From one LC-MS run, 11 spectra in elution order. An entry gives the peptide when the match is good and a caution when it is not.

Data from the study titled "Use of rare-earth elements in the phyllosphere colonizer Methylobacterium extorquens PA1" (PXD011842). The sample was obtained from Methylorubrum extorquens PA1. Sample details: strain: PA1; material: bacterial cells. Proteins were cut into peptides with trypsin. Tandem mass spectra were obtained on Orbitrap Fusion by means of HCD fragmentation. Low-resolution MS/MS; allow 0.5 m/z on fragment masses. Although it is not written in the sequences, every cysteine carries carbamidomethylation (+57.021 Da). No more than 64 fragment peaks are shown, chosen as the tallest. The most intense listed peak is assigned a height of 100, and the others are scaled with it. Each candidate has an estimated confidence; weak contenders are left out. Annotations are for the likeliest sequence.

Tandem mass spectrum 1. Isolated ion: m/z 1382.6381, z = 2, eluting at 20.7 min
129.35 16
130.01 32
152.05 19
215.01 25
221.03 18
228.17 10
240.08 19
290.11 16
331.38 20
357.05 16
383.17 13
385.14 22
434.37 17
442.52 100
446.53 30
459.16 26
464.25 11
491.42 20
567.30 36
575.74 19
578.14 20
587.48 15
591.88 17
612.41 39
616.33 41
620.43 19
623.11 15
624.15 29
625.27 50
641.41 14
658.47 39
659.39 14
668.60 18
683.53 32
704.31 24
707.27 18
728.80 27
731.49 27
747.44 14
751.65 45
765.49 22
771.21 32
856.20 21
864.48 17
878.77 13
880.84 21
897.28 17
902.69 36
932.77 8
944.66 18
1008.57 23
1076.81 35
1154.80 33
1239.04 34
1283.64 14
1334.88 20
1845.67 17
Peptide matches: unknown

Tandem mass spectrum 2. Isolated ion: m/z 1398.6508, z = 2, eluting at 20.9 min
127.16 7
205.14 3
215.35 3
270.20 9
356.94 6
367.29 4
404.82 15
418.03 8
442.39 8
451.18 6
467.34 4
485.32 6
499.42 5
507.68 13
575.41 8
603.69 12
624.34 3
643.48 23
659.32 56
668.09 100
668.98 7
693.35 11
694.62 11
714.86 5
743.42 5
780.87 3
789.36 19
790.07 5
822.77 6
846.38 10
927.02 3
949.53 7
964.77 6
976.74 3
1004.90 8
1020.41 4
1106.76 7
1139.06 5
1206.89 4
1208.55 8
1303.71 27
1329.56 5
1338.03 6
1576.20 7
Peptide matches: no confident match

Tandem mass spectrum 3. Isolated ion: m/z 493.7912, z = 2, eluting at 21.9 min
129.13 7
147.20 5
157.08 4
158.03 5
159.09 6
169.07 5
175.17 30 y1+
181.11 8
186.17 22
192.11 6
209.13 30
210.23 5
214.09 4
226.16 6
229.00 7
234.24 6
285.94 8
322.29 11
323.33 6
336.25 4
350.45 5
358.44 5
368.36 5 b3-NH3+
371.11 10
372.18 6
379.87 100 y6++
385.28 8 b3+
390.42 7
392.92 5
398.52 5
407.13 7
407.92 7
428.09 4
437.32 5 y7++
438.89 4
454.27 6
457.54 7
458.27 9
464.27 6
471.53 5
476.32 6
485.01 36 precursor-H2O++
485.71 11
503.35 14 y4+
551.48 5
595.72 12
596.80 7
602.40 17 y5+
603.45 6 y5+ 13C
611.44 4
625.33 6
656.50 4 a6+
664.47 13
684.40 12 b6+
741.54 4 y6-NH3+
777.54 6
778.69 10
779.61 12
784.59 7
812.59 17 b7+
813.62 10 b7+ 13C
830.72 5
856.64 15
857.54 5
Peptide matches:
- IDRVSLQR: 95%
Monoisotopic mass: 985.5669 Da | Share of listed intensity explained: 41% | Protein: 4-hydroxy-tetrahydrodipicolinate synthase (dapA, A0AAX3WB87)

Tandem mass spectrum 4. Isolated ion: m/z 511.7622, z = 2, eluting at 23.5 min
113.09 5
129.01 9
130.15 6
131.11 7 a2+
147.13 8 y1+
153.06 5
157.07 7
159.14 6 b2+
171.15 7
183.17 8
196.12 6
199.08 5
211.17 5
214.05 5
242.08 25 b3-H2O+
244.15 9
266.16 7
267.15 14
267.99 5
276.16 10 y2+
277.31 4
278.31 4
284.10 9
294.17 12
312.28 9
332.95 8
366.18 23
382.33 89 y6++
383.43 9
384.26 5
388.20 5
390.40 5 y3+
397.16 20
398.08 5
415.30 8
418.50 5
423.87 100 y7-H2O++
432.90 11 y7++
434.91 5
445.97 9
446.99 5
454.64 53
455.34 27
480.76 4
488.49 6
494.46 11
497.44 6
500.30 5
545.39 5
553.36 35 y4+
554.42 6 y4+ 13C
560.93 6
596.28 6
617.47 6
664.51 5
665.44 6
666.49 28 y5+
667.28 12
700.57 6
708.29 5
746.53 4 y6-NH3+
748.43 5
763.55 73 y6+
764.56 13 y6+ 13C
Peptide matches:
- ASTPLYNEK: 95%
Monoisotopic mass: 1021.5080 Da | Share of listed intensity explained: 50%

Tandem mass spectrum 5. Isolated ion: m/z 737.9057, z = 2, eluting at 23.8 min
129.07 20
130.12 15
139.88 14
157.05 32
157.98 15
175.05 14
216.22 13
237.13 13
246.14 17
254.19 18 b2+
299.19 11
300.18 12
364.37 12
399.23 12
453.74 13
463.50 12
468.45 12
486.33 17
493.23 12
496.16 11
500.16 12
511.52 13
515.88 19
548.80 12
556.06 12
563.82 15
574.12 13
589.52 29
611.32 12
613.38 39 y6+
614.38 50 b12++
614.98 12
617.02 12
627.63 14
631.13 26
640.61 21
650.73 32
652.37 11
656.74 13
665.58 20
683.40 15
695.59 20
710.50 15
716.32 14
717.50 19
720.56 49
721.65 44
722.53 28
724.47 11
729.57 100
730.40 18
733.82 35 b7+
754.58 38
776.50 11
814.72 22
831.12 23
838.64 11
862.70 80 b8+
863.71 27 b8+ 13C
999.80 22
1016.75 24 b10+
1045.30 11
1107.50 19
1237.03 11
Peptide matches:
- RPPPITAEPGPNTK: 65%

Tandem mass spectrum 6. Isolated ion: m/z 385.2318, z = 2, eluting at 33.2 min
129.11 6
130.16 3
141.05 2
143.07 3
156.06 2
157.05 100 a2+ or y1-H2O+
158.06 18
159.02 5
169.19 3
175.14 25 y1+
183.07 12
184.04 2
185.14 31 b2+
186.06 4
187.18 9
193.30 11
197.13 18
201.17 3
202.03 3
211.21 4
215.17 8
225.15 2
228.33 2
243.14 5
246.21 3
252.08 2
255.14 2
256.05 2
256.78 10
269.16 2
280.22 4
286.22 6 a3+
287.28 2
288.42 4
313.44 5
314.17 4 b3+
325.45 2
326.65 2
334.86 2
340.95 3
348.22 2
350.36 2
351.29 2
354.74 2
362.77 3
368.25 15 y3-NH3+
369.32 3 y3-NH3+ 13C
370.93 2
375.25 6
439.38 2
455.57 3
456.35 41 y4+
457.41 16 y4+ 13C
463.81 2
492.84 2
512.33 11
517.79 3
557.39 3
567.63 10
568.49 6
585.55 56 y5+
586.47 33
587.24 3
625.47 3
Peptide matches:
- ALEAPIR: 30%

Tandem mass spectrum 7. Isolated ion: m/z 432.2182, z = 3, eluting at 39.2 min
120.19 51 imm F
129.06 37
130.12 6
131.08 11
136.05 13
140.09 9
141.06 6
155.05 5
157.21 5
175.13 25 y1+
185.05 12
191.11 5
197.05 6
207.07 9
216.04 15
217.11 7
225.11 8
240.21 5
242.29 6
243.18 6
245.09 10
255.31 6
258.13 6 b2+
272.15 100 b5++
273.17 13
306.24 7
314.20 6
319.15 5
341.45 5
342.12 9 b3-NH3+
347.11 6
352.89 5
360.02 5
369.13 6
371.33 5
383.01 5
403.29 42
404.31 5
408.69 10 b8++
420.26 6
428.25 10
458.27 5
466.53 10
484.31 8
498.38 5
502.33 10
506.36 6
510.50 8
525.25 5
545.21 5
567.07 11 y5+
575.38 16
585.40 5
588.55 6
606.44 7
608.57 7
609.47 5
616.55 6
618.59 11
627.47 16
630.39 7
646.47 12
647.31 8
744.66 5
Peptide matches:
- EQTALQGSSFAR: 30%

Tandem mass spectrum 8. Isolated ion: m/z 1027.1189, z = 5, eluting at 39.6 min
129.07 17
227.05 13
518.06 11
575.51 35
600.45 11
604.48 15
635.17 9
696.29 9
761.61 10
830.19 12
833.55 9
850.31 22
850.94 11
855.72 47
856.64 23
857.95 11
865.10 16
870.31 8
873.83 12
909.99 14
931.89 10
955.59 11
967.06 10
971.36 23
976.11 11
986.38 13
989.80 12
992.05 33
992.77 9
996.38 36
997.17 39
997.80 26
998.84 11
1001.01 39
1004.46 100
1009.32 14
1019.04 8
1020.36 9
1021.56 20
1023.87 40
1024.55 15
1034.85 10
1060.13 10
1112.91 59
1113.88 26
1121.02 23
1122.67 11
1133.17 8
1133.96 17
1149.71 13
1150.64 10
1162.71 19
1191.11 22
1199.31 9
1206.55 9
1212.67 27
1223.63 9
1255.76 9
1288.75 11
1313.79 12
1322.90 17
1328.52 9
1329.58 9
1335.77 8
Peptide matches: no peptide assigned

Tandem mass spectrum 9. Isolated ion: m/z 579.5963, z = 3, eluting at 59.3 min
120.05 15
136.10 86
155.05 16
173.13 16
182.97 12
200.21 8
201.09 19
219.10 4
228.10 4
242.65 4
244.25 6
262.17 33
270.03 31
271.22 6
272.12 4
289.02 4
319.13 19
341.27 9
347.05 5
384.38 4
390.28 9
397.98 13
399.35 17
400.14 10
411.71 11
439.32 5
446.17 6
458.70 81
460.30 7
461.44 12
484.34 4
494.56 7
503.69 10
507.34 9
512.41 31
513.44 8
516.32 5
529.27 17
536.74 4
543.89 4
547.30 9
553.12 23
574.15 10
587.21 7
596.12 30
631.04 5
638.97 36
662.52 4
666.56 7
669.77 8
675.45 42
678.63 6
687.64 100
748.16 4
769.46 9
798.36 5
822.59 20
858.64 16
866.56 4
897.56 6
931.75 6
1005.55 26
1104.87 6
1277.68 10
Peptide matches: no confident match

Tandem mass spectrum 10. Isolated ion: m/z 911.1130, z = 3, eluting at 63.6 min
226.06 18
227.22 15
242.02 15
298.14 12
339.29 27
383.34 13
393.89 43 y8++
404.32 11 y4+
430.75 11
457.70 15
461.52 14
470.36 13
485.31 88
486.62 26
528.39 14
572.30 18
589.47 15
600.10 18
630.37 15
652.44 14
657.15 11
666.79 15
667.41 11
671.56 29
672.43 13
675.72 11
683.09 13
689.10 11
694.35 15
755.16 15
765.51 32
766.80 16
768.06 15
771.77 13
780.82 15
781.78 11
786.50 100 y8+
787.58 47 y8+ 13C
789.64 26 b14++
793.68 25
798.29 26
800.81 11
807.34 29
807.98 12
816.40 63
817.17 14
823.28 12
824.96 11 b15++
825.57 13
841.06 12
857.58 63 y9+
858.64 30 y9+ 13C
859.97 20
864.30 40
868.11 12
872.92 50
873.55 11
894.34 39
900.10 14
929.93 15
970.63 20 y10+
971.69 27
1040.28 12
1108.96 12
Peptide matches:
- TCAKSPEWNSDTVTAILAPEGVDAAK: 60%

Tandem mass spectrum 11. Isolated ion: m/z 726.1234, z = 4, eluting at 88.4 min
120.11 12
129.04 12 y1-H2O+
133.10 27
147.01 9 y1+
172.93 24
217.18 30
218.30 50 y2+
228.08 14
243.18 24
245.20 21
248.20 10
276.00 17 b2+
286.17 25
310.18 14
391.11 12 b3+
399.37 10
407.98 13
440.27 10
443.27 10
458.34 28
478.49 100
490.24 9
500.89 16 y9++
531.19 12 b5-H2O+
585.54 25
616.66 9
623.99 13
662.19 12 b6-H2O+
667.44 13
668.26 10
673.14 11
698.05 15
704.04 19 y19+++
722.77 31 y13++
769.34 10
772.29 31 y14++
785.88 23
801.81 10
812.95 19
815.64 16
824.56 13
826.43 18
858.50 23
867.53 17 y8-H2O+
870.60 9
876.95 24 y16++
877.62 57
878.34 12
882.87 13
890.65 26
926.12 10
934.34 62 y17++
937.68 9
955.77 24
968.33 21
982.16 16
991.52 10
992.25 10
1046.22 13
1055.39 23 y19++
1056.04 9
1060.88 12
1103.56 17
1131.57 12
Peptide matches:
- DCDGTMLEINPLVVTKDDRVLALDAK: 90%
Monoisotopic mass: 2900.4623 Da | Share of listed intensity explained: 28% | Protein: Succinate--CoA ligase [ADP-forming] subunit beta (mtkA, A0A1S1P402)